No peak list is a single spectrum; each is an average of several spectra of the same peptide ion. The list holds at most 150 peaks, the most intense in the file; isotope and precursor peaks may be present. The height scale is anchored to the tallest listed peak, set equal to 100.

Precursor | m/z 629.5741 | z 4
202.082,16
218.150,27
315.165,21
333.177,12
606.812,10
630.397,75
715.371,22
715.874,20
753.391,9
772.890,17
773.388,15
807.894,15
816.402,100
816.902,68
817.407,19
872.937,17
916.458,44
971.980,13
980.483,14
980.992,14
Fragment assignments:
| m/z | ion |
|---|---|
| 218.150 | y2 +AK |
| 333.177 | y3 +D |
| 715.371 | y13^2 |
| 772.890 | y14^2 +D |
| 816.402 | y15^2 +S |
| 872.937 | y16^2 +I |
| 916.458 | y17^2 +S |
| 980.483 | y18^2 +Q |
| 315.165 | b3 +ISN |
| 606.812 | y11-NH3^2 |
| 807.894 | y15-NH3^2 |
| 971.980 | y18-NH3^2 |
| 753.391 | b7-H2O |
| 202.082 | int. SN |
| 715.874 | y13^2+i |
| 773.388 | y14^2+i |
| 816.902 | y15^2+i |
| 817.407 | y15^2+2i |
| 980.992 | y18^2+i |
First choice: ISNLQQSISDAEQRGENALKDAK
Certainty: 0.90
Mods: none | Calculated mass: 2514.2674 Da | Backbone bonds with an ion: 9 of 22 | Source protein: Keratin, type II cytoskeletal 1 (KRT1, P04264) | Taxon: Homo sapiens

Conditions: The sample analysed here came from Homo sapiens. The data were collected using HCD fragmentation.